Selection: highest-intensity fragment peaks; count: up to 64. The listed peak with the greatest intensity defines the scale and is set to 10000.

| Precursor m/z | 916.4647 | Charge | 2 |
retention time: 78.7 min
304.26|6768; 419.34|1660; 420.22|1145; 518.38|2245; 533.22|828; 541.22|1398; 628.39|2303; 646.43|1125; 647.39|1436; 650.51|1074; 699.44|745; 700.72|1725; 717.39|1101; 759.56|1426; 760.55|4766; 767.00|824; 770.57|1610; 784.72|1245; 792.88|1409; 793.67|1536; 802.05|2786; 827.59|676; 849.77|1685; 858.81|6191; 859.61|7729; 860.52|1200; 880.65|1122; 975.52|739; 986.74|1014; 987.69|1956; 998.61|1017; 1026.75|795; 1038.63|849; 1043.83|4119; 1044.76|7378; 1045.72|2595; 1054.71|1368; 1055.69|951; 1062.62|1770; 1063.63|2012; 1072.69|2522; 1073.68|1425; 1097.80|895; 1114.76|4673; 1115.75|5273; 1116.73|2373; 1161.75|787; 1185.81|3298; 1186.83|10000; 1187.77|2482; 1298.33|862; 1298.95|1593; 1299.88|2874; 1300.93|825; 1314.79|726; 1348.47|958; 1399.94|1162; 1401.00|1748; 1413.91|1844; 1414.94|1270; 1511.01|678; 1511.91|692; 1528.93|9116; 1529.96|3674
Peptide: DMGQTIAAGKVLEVN(deam)ER
Probability: 98%
PTMs: deamidation on N15; Monoisotopic mass: 1830.9146 Da; Bond coverage: 12 of 16; Precursor neutral mass: 1830.915 Da
Fragment ions: 419.34 -> y3+; 518.38 -> y4+; 647.39 -> y5+; 760.55 -> y6+; 859.61 -> y7+; 987.69 -> y8+; 1044.76 -> y9+; 1115.75 -> y10+; 1186.83 -> y11+; 1299.88 -> y12+; 650.51 -> y12++; 1401.00 -> y13+; 793.67 -> y15++; 533.22 -> b5+; 646.43 -> b6+; 717.39 -> b7+; 1072.69 -> b11+; 1185.81 -> b12+; 1314.79 -> b13+; 1413.91 -> b14+; 1026.75 -> y9-H2O+; 784.72 -> y15-H2O++; 628.39 -> b6-H2O+; 699.44 -> b7-H2O+; 770.57 -> b8-H2O+; 827.59 -> b9-H2O+; 1054.71 -> b11-H2O+; 304.26 -> b3+ or y2+; 1528.93 -> y14+ or b15+; 860.52 -> y7+ iso1; 1045.72 -> y9+ iso1; 1073.68 -> b11+ iso1; 1116.73 -> y10+ iso1; 1187.77 -> y11+ iso1; 1300.93 -> y12+ iso1; 1414.94 -> b14+ iso1

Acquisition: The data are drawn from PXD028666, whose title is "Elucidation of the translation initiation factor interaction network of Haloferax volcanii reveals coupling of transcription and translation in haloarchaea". Biological source: Haloferax volcanii. Nickel-chelating Sepharose affinity eluates dialyzed, trypsin digested, C18 desalted; nanoLC on 50 cm C18 column, Orbitrap Velos Pro, data-dependent CID or HCD MS/MS; Proteome Discoverer SEQUEST search. The sample: material: cytoplasmic extract, nickel affinity eluate; extract: His6-tag co-affinity isolation, tryptic digest. The peptides come from proteins digested with trypsin. Instrument: LTQ Orbitrap Velos, CID. Fragments were measured at unit resolution, so match them within 0.5 m/z.